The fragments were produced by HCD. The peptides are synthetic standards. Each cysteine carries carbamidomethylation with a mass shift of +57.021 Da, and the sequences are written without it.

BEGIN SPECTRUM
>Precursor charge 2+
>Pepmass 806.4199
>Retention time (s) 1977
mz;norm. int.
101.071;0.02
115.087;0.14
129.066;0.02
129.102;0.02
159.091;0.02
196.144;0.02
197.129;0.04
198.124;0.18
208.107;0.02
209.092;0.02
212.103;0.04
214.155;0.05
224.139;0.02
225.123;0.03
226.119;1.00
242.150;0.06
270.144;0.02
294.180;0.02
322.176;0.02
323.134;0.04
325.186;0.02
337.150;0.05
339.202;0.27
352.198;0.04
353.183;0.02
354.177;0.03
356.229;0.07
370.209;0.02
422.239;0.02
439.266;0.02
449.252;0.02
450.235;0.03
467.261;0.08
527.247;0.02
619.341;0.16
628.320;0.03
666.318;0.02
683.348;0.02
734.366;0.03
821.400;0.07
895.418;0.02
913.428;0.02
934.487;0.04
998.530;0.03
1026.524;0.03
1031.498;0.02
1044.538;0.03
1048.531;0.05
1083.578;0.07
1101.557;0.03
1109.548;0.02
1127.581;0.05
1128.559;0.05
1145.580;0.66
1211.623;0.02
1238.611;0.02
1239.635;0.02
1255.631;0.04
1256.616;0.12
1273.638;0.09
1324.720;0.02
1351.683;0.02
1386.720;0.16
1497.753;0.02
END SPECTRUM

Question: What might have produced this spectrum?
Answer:
1. PQIQPNLSDRETLT: very strong

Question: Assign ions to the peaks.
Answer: 619.341 is y5; 734.366 is y6; 821.400 is y7; 934.487 is y8; 1048.531 is y9; 1145.580 is y10; 1273.638 is y11; 1386.720 is y12; 226.119 is b2; 339.202 is b3; 467.261 is b4; 1031.498 is y9-17; 1128.559 is y10-17; 1255.631 is y11-18; 1256.616 is y11-17; 628.320 is y11-18^2+; 1497.753 is y13-17; 208.107 is b2-18; 209.092 is b2-17; 322.176 is b3-17; 449.252 is b4-18; 450.235 is b4-17; 198.124 is a2; 439.266 is a4; 212.103 is int PN; 214.155 is int QI-28; 242.150 is int QI; 325.186 is int PNL; 370.209 is int QIQ; 527.247 is int PNLSD; 683.348 is int PNLSDR; 101.071 is Q immonium